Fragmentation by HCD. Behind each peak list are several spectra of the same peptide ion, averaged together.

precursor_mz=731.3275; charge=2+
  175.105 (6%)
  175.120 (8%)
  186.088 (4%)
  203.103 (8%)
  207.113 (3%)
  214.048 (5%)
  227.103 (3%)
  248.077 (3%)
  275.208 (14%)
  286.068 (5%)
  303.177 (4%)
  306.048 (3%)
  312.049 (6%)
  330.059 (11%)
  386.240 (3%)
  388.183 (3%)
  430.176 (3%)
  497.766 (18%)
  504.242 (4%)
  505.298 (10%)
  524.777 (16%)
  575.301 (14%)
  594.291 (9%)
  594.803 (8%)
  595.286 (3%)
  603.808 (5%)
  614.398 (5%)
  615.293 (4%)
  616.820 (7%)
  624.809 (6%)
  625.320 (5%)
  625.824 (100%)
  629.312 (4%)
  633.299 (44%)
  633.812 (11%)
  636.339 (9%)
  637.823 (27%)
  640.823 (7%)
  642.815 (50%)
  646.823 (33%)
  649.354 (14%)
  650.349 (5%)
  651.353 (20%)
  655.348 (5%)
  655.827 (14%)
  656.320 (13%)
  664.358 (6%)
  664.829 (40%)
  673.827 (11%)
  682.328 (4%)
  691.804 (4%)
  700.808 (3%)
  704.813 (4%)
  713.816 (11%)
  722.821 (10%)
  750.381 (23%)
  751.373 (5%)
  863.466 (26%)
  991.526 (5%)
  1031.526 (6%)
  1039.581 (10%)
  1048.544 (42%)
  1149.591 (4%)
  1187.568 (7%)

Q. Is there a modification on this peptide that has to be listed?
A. Yes. Modification list: phosphorylation on T2.

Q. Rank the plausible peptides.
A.
1) MT[Phospho]TGQLNMTEKK - 98%

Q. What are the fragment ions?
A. {"275.208": "y2+", "505.298": "y4+", "636.339": "y5+", "750.381": "y6+", "863.466": "y7+", "991.526": "y8+", "1048.544": "y9+", "524.777": "y9++", "1149.591": "y10+", "575.301": "y10++", "386.240": "y3-H2O+", "1031.526": "y9-NH3+", "616.820": "y11-H3PO4++", "722.821": "precursor-NH3++", "751.373": "y6+ iso1"}

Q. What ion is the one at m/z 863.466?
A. That's y7+ at m/z 863.466, in other words the last 7 residues (LNMTEKK), charge 1+.